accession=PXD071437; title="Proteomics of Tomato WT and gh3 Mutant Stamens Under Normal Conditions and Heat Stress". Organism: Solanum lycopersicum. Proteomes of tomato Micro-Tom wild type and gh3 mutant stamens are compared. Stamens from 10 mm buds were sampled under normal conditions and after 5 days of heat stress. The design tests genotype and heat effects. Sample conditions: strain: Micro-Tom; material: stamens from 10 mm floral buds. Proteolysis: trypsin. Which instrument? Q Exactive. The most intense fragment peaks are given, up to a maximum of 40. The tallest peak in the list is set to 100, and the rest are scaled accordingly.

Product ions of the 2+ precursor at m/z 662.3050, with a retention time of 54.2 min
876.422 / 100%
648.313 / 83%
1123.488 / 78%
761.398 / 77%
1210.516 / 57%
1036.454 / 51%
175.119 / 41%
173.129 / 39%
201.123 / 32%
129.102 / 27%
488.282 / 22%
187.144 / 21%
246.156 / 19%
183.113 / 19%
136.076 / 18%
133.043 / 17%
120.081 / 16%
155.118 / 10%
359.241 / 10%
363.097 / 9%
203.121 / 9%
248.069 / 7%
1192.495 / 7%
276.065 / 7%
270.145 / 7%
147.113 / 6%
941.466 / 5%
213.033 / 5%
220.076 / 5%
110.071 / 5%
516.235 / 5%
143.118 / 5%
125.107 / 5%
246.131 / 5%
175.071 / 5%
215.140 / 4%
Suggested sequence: LSSC[Carbamidomethyl]DLC[Carbamidomethyl]EIAR (0.99)
Monoisotopic mass: 1322.5959 Da; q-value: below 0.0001; Precursor neutral mass: 1322.595 Da
Interpreted peaks: 175.12 (y1) | 246.16 (y2) | 359.24 (y3) | 488.28 (y4) | 648.31 (y5) | 761.40 (y6) | 876.42 (y7) | 1036.45 (y8) | 1123.49 (y9) | 1210.52 (y10) | 201.12 (b2) | 183.11 (b2-H2O) | 270.15 (b3-H2O) | 173.13 (a2) | 175.07 (internal SS) | 220.08 (internal SC[Carbamidomethyl]-CO) | 248.07 (internal SC[Carbamidomethyl]) | 276.07 (internal C[Carbamidomethyl]D) | 363.10 (internal SC[Carbamidomethyl]D) | 133.04 (Imm-C(cam))